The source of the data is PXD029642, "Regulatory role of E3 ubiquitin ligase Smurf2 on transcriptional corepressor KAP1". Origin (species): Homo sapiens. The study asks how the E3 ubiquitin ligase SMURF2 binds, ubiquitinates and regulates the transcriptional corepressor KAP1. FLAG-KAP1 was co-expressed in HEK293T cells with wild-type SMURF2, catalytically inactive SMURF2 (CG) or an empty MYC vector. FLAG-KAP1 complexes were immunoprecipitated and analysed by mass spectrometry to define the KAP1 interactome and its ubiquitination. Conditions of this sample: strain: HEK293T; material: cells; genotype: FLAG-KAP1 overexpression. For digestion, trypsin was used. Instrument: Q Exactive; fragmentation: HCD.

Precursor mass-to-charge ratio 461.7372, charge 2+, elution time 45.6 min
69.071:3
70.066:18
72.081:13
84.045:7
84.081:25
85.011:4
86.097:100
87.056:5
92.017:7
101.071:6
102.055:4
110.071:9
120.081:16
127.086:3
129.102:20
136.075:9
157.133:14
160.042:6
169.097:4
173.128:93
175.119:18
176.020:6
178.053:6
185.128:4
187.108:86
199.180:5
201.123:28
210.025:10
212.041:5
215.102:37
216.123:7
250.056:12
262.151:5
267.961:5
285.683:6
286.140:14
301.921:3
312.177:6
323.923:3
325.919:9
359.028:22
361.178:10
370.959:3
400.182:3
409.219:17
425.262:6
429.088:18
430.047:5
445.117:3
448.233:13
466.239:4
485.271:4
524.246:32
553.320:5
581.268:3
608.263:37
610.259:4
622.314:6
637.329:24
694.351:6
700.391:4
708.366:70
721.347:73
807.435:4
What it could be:
* DVAIDFSR, firm
Mods: none | Calculated mass: 921.4556 Da | Mass error: +4.6 ppm | Explained intensity: 45% | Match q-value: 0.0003 | Stretches of unproven order: none
What each peak is: V immonium 72.081; L/I immonium 86.097; F immonium 120.081; int AI-CO 157.133; y1 175.119; int AI 185.128; a2 187.108; b2 215.102; y2 262.151; b3 286.140; y3 409.219; y4 524.246; y5 637.329; y6 708.366; y7 807.435